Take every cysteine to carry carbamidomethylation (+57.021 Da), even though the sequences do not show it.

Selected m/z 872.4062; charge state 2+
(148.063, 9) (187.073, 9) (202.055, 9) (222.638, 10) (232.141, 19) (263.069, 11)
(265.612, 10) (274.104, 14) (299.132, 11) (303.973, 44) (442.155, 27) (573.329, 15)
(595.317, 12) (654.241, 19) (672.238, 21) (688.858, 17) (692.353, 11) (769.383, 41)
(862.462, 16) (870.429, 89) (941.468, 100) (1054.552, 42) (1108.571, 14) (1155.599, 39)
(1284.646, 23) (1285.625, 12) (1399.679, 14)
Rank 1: EGSADETLATSSYTVGR
Match confidence: very strong, 99%
Modified residues: none | Chemical formula: C71H114N20O31 | Theoretical neutral mass: 1742.7959 Da | Precursor error: +1.1 ppm | Bond coverage: 11 of 16 | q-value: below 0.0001 | Protein: Synemin (SYNM, E1BIS6) | Measured neutral mass: 1742.798 Da
What each peak is:
187.073	b2
232.141	y2
274.104	b3
442.155	b5-18
595.317	y5
672.238	b7-18
769.383	y7
870.429	y8
941.468	y9
1054.552	y10
1155.599	y11
1284.646	y12
1399.679	y13

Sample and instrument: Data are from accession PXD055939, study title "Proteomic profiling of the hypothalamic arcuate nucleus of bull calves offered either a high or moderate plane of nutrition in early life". Species: Bos taurus. Sample conditions: material: hypothalamic arcuate nucleus. The protein sample was treated with trypsin for digestion. Spectra were acquired by HCD fragmentation; the instrument was Q Exactive HF.